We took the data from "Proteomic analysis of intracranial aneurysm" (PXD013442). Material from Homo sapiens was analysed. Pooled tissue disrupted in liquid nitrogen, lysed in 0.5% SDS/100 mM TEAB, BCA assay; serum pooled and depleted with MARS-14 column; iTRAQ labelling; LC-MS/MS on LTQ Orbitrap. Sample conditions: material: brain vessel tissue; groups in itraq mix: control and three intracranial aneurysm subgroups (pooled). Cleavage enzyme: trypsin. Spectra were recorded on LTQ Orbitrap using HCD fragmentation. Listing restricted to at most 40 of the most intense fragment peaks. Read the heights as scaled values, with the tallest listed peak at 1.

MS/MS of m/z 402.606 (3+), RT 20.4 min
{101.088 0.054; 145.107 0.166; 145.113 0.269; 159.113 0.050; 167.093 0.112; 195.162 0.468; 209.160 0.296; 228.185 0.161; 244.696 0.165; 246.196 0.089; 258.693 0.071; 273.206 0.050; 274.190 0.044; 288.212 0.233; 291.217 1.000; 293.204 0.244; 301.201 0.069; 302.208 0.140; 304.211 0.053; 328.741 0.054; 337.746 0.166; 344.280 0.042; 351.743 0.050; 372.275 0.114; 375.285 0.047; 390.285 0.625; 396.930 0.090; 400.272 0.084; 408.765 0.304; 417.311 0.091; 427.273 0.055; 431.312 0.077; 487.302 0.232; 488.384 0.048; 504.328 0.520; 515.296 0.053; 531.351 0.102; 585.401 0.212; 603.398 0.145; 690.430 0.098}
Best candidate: [iTRAQ4plex]-K[iTRAQ4plex]VSVNVK[iTRAQ4plex] (0.90)
Modifications: an iTRAQ 4-plex tag on the N-terminus, an iTRAQ 4-plex tag on K1 and an iTRAQ 4-plex tag on K7; Cleavages seen: 6 of 6; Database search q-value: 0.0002; Taxon: Homo sapiens; Residues whose order the peaks leave open: none
Peak annotations: b1(2+) (209.160) | b2(2+) (258.693) | y1-H2O (273.206) | y1-NH3 (274.190) | y1 (291.217) | b3-H2O(2+) (293.204) | b3(2+) (302.208) | b4(2+) (351.743) | y2-H2O (372.275) | y2 (390.285) | precursor-NH3(3+) (396.930) | b5(2+) (408.765) | b1 (417.311) | y3-NH3 (487.302) | a2 (488.384) | y3 (504.328) | b3-H2O (585.401) | y5 (690.430)